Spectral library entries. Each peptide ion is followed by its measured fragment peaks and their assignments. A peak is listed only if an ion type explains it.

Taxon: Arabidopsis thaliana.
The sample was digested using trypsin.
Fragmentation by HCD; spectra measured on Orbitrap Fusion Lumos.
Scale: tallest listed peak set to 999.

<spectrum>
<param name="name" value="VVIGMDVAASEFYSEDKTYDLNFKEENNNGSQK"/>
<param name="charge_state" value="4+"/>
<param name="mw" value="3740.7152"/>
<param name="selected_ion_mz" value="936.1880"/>
<masses>171.113 171.150 187.108 189.070 199.144 215.103 217.083 247.075 270.182 286.141 304.097 346.143 364.152 369.250 403.166 417.181 419.227 533.269 574.272 647.312 761.361 890.399 962.763 986.437 1001.429 1002.418 1010.123 1010.457 1014.987 1019.442 1072.500 1147.536 1172.027 1180.537 1253.563 1262.066 1294.605 1327.095 1335.602 1391.618 1400.125 1408.642 1435.133 1443.645 1470.654 1479.165 1506.171 1514.679 1521.729 1636.750</masses>
<heights>137 999 147 80 866 108 71 106 77 149 376 82 65 96 140 285 105 66 59 68 217 190 59 85 65 97 76 162 103 329 78 179 87 223 81 187 125 63 185 111 74 123 101 184 105 156 92 162 123 67</heights>
<assignment>"int(IG)" "a2" "int(DV-CO)" "int(GM)" "b2" "int(DV)" "int(SE)" "int(MD)" "int(VIG)" "int(DVA)" "int(GMD)" "int(MDV)" "int(SEF)" "b4" "int(GMDV)" "int(IGMD)" "y4" "y5" "y10++" "y6" "y7" "y8" "y24+++" "y25+++" "y9-H2O" "y9-NH3" "y26+++" "y26+++ isotope" "y17++" "y9" "y18++" "y10" "y20-NH3++" "y20++" "y21-NH3++" "y21++" "y11" "y22-NH3++" "y22++" "y12-NH3" "y23++" "y12" "y24-NH3++" "y24++" "y25-NH3++" "y25++" "y26-NH3++" "y26++" "y13" "y14"</assignment>
</spectrum>
Estimated probability: 0.99

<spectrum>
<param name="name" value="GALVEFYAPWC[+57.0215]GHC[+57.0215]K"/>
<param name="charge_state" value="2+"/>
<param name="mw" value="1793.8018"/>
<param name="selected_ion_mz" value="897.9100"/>
<masses>185.165 201.123 213.160 229.118 242.150 249.124 277.118 283.145 284.141 298.097 307.144 311.139 313.224 341.218 342.203 355.118 376.185 442.267 444.201 470.261 472.696 501.223 617.329 638.252 661.255 798.282 847.336 944.387 1015.423 1178.487 1325.553 1454.606 1553.664</masses>
<heights>84 36 54 109 592 35 72 48 42 36 112 40 92 113 43 67 33 38 121 58 30 187 30 113 270 79 120 999 396 221 182 180 40</heights>
<assignment>"int(LV-CO)" "int(VE-CO)" "int(LV)" "int(VE)" "b3" "int(EF-CO)" "int(EF)" "int(FY-CO)" "int(PW)" "int(HC[+57.0215])" "y2" "int(FY)" "a4" "b4" "int(LVE)" "int(C[+57.0215]GH)" "int(VEF)" "a5" "y3" "b5" "y7++" "y4" "b6" "int(PWC[+57.0215]GH)" "y5" "int(PWC[+57.0215]GHC[+57.0215])" "y6" "y7" "y8" "y9" "y10" "y11" "y12"</assignment>
</spectrum>
Estimated probability: 0.99